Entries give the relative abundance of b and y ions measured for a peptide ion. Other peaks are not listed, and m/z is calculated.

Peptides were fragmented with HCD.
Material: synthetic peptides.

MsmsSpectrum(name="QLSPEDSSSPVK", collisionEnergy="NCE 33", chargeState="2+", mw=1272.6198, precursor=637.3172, peakList=[
    (147.113,25,"y1"),
    (242.150,40,"b2"),
    (246.181,3,"y2"),
    (329.182,24,"b3"),
    (343.234,33,"y3"),
    (426.235,2,"b4"),
    (430.266,12,"y4"),
    (473.230,100,"y9++"),
    (516.746,14,"y10++"),
    (517.298,6,"y5"),
    (604.330,26,"y6"),
    (719.357,35,"y7"),
    (848.400,21,"y8"),
    (945.452,83,"y9"),
    (1032.484,76,"y10"),
    (1145.568,4,"y11")
])

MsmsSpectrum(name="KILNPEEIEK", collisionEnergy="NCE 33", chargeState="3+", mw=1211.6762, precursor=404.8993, peakList=[
    (147.113,100,"y1"),
    (242.186,19,"b2"),
    (276.155,62,"y2"),
    (355.270,32,"b3"),
    (372.692,53,"y6++"),
    (389.239,36,"y3"),
    (469.313,49,"b4"),
    (518.282,68,"y4"),
    (566.366,11,"b5"),
    (647.325,43,"y5"),
    (744.377,13,"y6")
])

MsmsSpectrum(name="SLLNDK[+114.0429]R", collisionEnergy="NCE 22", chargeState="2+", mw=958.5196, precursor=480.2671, peakList=[
    (175.119,8,"y1"),
    (201.123,59,"b2"),
    (314.207,14,"b3"),
    (380.209,59,"y5++"),
    (417.257,20,"y2"),
    (428.250,4,"b4"),
    (436.751,9,"y6++"),
    (532.284,14,"y3"),
    (543.277,10,"b5"),
    (646.327,78,"y4"),
    (759.411,100,"y5")
])

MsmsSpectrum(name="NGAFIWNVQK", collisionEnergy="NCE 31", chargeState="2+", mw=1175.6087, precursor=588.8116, peakList=[
    (147.113,12,"y1"),
    (172.072,60,"b2"),
    (243.109,100,"b3"),
    (275.171,17,"y2"),
    (374.240,17,"y3"),
    (390.177,18,"b4"),
    (394.227,2,"y6++"),
    (467.761,2,"y7++"),
    (488.283,29,"y4"),
    (503.261,2,"b5"),
    (674.362,90,"y5"),
    (689.341,1,"b6"),
    (787.446,55,"y6"),
    (803.383,1,"b7"),
    (934.515,68,"y7"),
    (1005.552,11,"y8"),
    (1062.573,5,"y9")
])

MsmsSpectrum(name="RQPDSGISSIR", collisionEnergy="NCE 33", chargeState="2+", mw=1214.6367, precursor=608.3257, peakList=[
    (175.119,58,"y1"),
    (285.167,20,"b2"),
    (377.696,6,"b7++"),
    (466.246,5,"y9++"),
    (497.247,84,"b4"),
    (521.270,9,"b10++"),
    (632.373,8,"y6"),
    (641.300,15,"b6"),
    (719.405,100,"y7"),
    (754.384,18,"b7"),
    (841.416,12,"b8"),
    (928.448,22,"b9"),
    (931.484,65,"y9"),
    (1041.532,23,"b10"),
    (1059.543,38,"y10")
])

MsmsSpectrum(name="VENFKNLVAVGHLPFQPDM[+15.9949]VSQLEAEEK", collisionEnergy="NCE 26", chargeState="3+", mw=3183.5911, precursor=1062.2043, peakList=[
    (147.113,6,"y1"),
    (229.118,14,"b2"),
    (276.155,7,"y2"),
    (343.161,22,"b3"),
    (405.198,3,"y3"),
    (476.235,22,"y4"),
    (490.230,12,"b4"),
    (605.278,7,"y5"),
    (618.325,4,"b5"),
    (654.857,100,"b12++"),
    (696.322,17,"y12++"),
    (711.399,99,"b13++"),
    (718.362,5,"y6"),
    (732.367,7,"b6"),
    (833.459,14,"b15++"),
    (845.452,17,"b7"),
    (846.420,5,"y7"),
    (882.411,67,"y15++"),
    (897.489,55,"b16++"),
    (933.452,20,"y8"),
    (938.953,25,"y16++"),
    (944.520,17,"b8"),
    (1003.528,20,"b18++"),
    (1007.483,6,"y17++"),
    (1015.557,12,"b9"),
    (1085.528,6,"y19++"),
    (1114.625,19,"b10"),
    (1121.046,26,"y20++"),
    (1170.581,18,"y21++"),
    (1171.647,33,"b11"),
    (1179.556,12,"y10"),
    (1227.123,5,"y22++"),
    (1284.144,35,"y23++"),
    (1308.706,18,"b12"),
    (1348.192,16,"y24++"),
    (1391.636,74,"y12"),
    (1421.790,49,"b13"),
    (1519.694,5,"y13"),
    (1763.816,53,"y15")
])

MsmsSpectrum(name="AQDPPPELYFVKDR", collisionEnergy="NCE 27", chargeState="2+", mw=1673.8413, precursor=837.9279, peakList=[
    (175.119,2,"y1"),
    (200.103,3,"b2"),
    (315.130,4,"b3"),
    (412.183,1,"b4"),
    (583.814,4,"y9++"),
    (632.340,14,"y10++"),
    (664.378,1,"y5"),
    (680.867,100,"y11++"),
    (738.380,3,"y12++"),
    (827.441,2,"y6"),
    (1166.620,5,"y9"),
    (1263.673,6,"y10"),
    (1360.726,6,"y11"),
    (1475.753,2,"y12")
])